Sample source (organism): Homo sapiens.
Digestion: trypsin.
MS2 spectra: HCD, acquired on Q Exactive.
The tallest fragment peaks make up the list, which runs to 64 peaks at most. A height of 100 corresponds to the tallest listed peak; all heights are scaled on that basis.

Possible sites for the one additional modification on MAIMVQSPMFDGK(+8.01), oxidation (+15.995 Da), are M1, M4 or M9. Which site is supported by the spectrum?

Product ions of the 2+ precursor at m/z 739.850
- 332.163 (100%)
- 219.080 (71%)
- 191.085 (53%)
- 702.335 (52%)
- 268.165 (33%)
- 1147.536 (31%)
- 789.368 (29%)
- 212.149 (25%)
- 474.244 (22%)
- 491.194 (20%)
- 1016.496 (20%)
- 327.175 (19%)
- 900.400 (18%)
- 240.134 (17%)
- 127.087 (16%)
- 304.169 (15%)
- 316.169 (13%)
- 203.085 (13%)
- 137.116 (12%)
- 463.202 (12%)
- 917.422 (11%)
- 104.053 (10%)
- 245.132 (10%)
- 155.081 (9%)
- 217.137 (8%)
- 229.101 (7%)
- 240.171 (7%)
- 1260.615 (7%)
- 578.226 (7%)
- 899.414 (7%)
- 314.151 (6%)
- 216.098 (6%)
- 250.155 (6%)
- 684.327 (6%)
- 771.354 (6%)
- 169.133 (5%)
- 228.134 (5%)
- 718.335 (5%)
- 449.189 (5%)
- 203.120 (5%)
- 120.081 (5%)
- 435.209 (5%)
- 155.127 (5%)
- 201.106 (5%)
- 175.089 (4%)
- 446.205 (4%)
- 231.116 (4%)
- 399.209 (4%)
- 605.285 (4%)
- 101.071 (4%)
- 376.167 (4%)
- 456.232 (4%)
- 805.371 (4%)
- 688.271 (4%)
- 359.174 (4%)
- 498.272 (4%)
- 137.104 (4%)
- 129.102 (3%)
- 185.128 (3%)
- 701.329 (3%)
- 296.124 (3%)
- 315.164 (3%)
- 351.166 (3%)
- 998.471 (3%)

The peptide is M(+15.99)AIMVQSPMFDGK(+8.01), with the modification on M1. Judged by b2 at 219.080, b3 at 332.163 and y10 at 1147.536, the fit is to M1 and not to M4. When tested against b2 at 219.080, b3 at 332.163 and y6 at 702.335, the placement at M1 holds and the placement at M9 does not.

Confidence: firm, 99%
Labelled peaks:
| m/z | ion |
|---|---|
| 155.127 | y1 +K(+8.01) |
| 212.149 | y2 +G |
| 327.175 | y3 +D |
| 474.244 | y4 +F |
| 605.285 | y5 +M |
| 702.335 | y6 +P |
| 789.368 | y7 +S |
| 917.422 | y8 +Q |
| 1016.496 | y9 +V |
| 1147.536 | y10 +M |
| 1260.615 | y11 +I |
| 219.080 | b2 +M(+15.99)A |
| 332.163 | b3 +I |
| 463.202 | b4 +M |
| 137.116 | y1-H2O |
| 456.232 | y4-H2O |
| 684.327 | y6-H2O |
| 771.354 | y7-H2O |
| 899.414 | y8-H2O |
| 900.400 | y8-NH3 |
| 155.081 | b2-CH4SO |
| 268.165 | b3-CH4SO |
| 314.151 | b3-H2O |
| 498.272 | b5-CH4SO |
| 191.085 | a2 |
| 304.169 | a3 |
| 435.209 | a4 |
| 185.128 | internal AI |
| 201.106 | internal PM-CO |
| 203.120 | internal MV-CO |
| 216.098 | internal QS |
| 217.137 | internal IM-CO |
| 228.134 | internal VQ |
| 229.101 | internal PM |
| 231.116 | internal MV |
| 245.132 | internal IM |
| 315.164 | internal VQS |
| 316.169 | internal AIM |
| 359.174 | internal MVQ |
| 376.167 | internal PMF |
| 446.205 | internal MVQS |
| 491.194 | internal PMFD |
| 101.071 | imm. Q |
| 104.053 | imm. M |
| 120.081 | imm. F |